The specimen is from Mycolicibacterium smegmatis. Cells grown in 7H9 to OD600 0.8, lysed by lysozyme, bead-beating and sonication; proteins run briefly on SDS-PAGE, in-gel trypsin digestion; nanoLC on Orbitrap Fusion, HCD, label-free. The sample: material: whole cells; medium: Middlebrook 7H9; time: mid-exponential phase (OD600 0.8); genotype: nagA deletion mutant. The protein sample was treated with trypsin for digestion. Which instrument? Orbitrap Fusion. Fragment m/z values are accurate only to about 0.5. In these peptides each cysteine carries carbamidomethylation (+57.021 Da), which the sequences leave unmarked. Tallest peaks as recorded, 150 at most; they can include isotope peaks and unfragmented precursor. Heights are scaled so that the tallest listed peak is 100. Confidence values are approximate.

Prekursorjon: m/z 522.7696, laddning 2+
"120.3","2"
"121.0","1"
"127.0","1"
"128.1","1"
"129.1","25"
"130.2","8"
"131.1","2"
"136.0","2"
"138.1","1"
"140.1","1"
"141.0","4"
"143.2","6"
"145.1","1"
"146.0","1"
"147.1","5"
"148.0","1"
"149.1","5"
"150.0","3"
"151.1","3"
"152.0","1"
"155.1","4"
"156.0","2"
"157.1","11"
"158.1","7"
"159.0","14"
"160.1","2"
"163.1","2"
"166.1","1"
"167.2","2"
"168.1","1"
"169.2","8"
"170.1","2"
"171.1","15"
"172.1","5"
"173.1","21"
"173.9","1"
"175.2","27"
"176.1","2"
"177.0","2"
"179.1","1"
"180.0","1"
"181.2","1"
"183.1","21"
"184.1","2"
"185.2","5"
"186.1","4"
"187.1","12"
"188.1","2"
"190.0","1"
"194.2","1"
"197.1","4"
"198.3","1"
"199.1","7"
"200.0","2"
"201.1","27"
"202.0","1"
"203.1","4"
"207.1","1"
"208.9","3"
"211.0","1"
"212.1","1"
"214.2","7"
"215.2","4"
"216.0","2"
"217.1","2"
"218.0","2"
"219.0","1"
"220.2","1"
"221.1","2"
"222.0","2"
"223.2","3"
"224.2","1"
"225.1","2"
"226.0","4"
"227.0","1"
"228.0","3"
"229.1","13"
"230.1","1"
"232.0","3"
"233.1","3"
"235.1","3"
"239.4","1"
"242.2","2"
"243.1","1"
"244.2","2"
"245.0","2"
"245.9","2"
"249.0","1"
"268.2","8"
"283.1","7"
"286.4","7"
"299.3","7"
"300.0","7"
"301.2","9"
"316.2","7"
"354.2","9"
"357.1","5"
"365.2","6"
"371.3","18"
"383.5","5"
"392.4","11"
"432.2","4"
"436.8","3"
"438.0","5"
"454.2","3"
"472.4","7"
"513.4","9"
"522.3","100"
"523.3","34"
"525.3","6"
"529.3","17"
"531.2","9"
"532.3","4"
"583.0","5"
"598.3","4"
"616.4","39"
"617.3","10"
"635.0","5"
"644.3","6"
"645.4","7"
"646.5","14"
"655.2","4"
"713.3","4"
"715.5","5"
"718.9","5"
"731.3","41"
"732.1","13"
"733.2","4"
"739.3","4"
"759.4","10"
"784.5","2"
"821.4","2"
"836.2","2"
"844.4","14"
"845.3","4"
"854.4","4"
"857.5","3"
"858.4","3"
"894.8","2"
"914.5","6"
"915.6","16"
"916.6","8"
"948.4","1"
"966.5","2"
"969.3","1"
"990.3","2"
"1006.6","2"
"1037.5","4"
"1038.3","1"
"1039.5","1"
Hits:
1. EALDSGTPVR - 99%
Elemental formula: C43H73N13O17; Calculated mass: 1043.5247 Da; Cleavages seen: 8 of 9; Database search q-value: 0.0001; Measured neutral mass: 1043.525 Da
Assignments:
  731.3 y7
  616.4 y6
  175.2 y1
  201.1 b2
  183.1 b2-H2O
  173.1 a2
  371.3 y3
  529.3 y5
  915.6 y9
  844.4 y8
  732.1 y7 iso1
  157.1 y1-H2O
  617.3 y6 iso1
  354.2 y3-NH3
  916.6 y9 iso1
  472.4 y4
  845.3 y8 iso1